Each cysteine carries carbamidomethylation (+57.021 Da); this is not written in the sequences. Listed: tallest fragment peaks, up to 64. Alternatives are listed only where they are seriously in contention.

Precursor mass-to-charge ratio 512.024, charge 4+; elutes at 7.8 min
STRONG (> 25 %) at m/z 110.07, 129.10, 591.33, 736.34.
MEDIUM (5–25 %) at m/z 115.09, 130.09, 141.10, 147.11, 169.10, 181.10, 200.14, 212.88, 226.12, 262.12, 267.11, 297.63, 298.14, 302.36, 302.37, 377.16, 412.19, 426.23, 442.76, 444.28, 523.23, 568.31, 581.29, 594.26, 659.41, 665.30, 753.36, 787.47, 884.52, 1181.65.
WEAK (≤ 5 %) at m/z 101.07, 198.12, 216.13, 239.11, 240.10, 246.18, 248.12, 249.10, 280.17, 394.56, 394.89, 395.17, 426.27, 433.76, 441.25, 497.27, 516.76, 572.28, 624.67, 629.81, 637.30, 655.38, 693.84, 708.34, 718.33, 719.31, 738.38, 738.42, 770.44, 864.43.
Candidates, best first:
1) HEQQAAAKPAEPQSKPTVK | 0.99
Modifications: none
Intensity explained: 87%
Backbone bonds with an ion: 14 of 18
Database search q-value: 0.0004
Protein: UPF0422 protein lpg2959 (lpg2959, Q5ZRC3)
Position in protein: 60-78
Organism: Legionella pneumophila
Observed mass: 2044.067 Da
Matched peaks:
mz,ion
147.11,y_1
246.18,y_2
444.28,y_4
659.41,y_6
787.47,y_7
884.52,y_8
442.76,y_8(2+)
1181.65,y_11
591.33,y_11(2+)
394.56,y_11(3+)
655.38,y_12(2+)
267.11,b_2
395.17,b_3
523.23,b_4
262.12,b_4(2+)
594.26,b_5
297.63,b_5(2+)
665.30,b_6
736.34,b_7
864.43,b_8
516.76,b_10(2+)
581.29,b_11(2+)
629.81,b_12(2+)
693.84,b_13(2+)
129.10,y_1-H2O
130.09,y_1-NH3
426.27,y_4-H2O
770.44,y_7-NH3
433.76,y_8-H2O(2+)
249.10,b_2-H2O
377.16,b_3-H2O
718.33,b_7-H2O
719.31,b_7-NH3
572.28,b_11-H2O(2+)
239.11,a_2
637.30,a_6
708.34,a_7
141.10,int(PA-CO)
169.10,int(PA)
198.12,int(PQ-CO)
200.14,int(AK)
216.13,int(SK)
226.12,int(PQ)
298.14,int(PAE)
426.23,int(KPAE)
441.25,int(PQSK)
101.07,Q immonium
110.07,H immonium
394.89,y_11(3+) M+1

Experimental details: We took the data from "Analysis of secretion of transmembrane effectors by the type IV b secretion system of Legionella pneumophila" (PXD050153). Sample source (organism): Legionella pneumophila. Protease for the digest: trypsin. Instrument used: Q Exactive. Fragmentation used: HCD.